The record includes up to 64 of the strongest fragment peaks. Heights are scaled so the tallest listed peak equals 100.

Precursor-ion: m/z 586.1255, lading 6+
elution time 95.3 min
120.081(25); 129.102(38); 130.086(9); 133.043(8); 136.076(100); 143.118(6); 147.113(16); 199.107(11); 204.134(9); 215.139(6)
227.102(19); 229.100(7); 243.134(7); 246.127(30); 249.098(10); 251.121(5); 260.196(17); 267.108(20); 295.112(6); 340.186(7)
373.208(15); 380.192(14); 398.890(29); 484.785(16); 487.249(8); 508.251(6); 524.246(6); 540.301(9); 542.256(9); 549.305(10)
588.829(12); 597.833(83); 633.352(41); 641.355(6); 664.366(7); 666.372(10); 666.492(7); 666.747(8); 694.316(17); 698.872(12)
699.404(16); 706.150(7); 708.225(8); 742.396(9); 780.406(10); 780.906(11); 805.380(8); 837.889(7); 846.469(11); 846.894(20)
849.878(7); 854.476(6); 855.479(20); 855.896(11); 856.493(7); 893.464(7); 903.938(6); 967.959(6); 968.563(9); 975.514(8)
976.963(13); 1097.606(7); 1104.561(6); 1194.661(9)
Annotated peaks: 120.081 -> immonium F, 129.102 -> y1-H2O+, 130.086 -> y1-NH3+, 133.043 -> immonium C(cam), 136.076 -> immonium Y, 147.113 -> y1+, 199.107 -> int(PE-CO), 204.134 -> y2+, 215.139 -> int(TI), 227.102 -> int(PE), 243.134 -> int(IE), 249.098 -> b2-H2O+, 267.108 -> b2+, 295.112 -> int(YM), 340.186 -> int(PEI), 380.192 -> b3+, 398.890 -> y11+++, 484.785 -> y9++, 508.251 -> b4+, 540.301 -> y10-H2O++, 549.305 -> y10++, 588.829 -> y11-H2O++, 597.833 -> y11++, 633.352 -> y12++, 694.316 -> b6+, 698.872 -> y13++, 742.396 -> y7+, 780.406 -> y14++, 780.906 -> y14++ iso1, 805.380 -> b14++, 846.894 -> b15-H2O++, 855.479 -> y8+, 855.896 -> b15++, 967.959 -> b17-H2O++, 968.563 -> y9+, 976.963 -> b17++, 1097.606 -> y10+, 1194.661 -> y11+
Candidate: EHIQEGIVTHTFC(cam)GTIEYMAPEILTRSGHGK, confident, 99%
PTMs: carbamidomethylation on C13
Molecular formula: C153H239N43O48S2
Monoisotopic mass: 3510.7024 Da
Mass error: +2.0 ppm
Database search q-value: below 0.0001
Organism: Trichoplusia ni
Measured neutral mass: 3510.709 Da

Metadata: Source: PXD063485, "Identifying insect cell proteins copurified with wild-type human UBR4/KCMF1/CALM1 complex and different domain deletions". Sample species: Trichoplusia ni. Conditions of this sample: strain: High Five cells; material: purified recombinant human UBR4/KCMF1/CALM1 complex with copurified insect proteins; extract: HisTrap affinity and size-exclusion purification. Digestion enzyme: trypsin. The instrument was Orbitrap Exploris 480, and the fragmentation method was HCD.